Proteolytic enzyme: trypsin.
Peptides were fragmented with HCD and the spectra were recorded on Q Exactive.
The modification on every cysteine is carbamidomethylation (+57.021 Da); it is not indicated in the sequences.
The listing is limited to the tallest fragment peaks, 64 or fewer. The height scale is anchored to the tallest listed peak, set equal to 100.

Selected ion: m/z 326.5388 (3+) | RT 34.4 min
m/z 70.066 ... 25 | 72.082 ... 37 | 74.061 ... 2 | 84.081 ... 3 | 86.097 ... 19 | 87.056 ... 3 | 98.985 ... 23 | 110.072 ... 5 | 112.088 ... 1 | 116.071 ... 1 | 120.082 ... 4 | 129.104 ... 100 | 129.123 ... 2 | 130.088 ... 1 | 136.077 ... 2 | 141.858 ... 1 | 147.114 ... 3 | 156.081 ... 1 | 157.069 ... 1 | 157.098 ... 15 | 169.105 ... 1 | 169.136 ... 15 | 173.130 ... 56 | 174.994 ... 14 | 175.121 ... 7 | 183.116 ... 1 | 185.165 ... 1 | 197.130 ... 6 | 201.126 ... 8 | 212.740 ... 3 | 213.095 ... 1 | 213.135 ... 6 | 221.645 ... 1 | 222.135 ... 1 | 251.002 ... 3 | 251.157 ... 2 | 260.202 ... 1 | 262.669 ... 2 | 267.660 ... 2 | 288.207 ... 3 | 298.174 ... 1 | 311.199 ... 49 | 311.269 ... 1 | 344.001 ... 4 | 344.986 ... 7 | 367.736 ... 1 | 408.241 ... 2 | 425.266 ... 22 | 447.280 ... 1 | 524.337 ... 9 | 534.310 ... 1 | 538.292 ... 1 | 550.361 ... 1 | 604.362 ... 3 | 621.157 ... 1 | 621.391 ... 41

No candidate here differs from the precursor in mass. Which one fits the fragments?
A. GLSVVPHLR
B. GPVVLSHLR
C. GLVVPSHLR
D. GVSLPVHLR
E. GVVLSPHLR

D

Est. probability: 99%
Fragment matches:
70.07: Imm-P
72.08: Imm-V
86.10: Imm-L/I
110.07: Imm-H
112.09: Imm-R-NH3
129.10: a2
157.10: b2
169.14: internal-PV-CO
173.13: internal-SL-CO
175.12: y1
183.12: internal-SL-H2O
197.13: internal-PV
201.13: internal-SL
213.14: y3++
262.67: y4++
288.21: y2
311.20: y5++
367.74: y6++
408.24: y3-NH3
425.27: y3
524.34: y4
604.36: y5-NH3
621.39: y5